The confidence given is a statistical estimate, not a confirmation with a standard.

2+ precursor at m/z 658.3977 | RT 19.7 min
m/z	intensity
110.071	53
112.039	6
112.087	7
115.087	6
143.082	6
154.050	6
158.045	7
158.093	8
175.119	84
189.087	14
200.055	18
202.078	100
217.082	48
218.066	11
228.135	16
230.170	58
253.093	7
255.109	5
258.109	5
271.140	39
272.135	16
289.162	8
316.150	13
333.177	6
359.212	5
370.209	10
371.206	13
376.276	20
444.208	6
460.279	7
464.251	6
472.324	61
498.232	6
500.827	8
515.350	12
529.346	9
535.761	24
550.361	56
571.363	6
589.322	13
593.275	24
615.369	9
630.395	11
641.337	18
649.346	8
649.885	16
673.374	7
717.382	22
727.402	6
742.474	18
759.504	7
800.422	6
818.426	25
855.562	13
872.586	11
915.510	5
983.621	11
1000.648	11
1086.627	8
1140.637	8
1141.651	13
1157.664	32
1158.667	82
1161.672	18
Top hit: SEVQLNIK(tmt)R
Certainty: confident
PTMs: a TMT 6/10/11-plex tag on K8
Chemical formula: C54[13C]4H103N16[15N]O17
Monoisotopic mass: 1314.7822 Da
Precursor error: -1.1 ppm
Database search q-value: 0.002
Observed mass: 1314.781 Da
Order not shown by the fragments: S1-E2, N6-K8
Fragment ions:
mz,ion
112.087,Imm-R-NH3
158.093,y(1)-NH3
175.119,y(1)
189.087,a(2)
217.082,b(2)
230.170,whole tag
316.150,b(3)
444.208,b(4)
500.827,y(6)²⁺
515.350,y(2)-NH3
550.361,y(7)²⁺
649.885,prec-NH3²⁺
742.474,y(4)-NH3
759.504,y(4)
855.562,y(5)-NH3
872.586,y(5)
983.621,y(6)-NH3
1000.648,y(6)

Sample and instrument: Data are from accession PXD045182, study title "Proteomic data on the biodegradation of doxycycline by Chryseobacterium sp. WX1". This one is from Chryseobacterium sp. P567. The peptides come from proteins digested with trypsin. MS instrument: Orbitrap Exploris 480 | fragmentation: HCD.